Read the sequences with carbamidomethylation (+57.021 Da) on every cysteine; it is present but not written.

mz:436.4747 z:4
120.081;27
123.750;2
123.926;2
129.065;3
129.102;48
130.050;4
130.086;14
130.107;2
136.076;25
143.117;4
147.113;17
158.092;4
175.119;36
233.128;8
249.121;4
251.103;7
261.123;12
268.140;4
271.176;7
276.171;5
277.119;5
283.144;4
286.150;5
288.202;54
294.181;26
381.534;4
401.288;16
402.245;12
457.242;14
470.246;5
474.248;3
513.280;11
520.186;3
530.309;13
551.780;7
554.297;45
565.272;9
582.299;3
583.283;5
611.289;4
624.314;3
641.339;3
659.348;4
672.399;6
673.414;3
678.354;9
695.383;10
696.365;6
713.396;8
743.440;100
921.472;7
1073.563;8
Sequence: Q[+0.9840]RPAEIKDYSPYFK (99%)
Molecular formula: C81H119N19O24; Theoretical neutral mass: 1741.8675 Da; Precursor mass error: +1.2 ppm; Matched intensity: 43%; Cleavages seen: 9 of 13; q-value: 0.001; Source protein: Keratin, type I cytoskeletal 14 (KRT14, P02533); Order not shown by the fragments: Q1-R2, P3-E5, K7-D8
Assigned peaks: y(1) at 147.11, y(2) at 294.18, y(3) at 457.24, y(4) at 554.30, b(2) at 286.15, b(5) at 583.28, b(6) at 696.37, b(8)++ at 470.25, b(9)++ at 551.78, y(1)-H2O at 129.10, y(1)-NH3 at 130.09, y(2)-H2O at 276.17, b(2)-H2O at 268.14, b(5)-H2O at 565.27, b(6)-H2O at 678.35, b(8)-H2O at 921.47, immonium F at 120.08, immonium Y at 136.08, y(1)-H2O iso1 at 130.11

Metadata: The material is from Arabidopsis thaliana. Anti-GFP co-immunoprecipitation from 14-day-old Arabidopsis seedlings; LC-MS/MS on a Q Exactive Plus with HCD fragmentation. Sample conditions: material: seedlings; time: 14 days; extract: anti-GFP co-immunoprecipitate. Digest: trypsin. Note that fragments of known charge are reported as if singly charged.